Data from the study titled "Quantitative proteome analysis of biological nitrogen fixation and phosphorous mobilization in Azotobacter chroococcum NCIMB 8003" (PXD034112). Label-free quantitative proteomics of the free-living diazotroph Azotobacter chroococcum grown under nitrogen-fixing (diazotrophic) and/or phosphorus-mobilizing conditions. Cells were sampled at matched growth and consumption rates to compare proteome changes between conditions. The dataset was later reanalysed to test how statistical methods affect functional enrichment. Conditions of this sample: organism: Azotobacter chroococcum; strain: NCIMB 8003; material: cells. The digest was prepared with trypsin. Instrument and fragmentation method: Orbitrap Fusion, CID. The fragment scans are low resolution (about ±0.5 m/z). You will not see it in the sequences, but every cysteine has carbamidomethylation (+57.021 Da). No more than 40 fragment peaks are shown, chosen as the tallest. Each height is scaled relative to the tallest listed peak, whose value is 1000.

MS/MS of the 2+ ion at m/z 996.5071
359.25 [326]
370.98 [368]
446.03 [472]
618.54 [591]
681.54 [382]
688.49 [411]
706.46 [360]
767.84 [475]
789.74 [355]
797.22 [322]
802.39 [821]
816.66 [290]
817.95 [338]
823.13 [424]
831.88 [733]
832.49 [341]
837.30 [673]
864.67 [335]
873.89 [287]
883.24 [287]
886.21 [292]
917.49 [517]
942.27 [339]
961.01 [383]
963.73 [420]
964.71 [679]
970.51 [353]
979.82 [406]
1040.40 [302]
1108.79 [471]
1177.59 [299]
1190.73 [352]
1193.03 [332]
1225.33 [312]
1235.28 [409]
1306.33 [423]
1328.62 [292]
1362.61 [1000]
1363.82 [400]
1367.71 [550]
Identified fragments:
359.25  y3
446.03  y4
688.49  y6
802.39  y7
917.49  y8
1177.59  y10
1362.61  y12
767.84  y14++
831.88  y15++
1190.73  b11
Peptide call: TLDQATGQFLDNNKSPSR, probability 99%
Mods: none | Formula: C83H134N26O31 | Calculated mass: 1990.9708 Da | Error: +14.5 ppm | Cleavages seen: 9 of 17 | Observed mass: 1991.000 Da | Stretches of unproven order: T1-D3, A5-T6, G7-Q8, F9-L10, N13-K14, P16-R18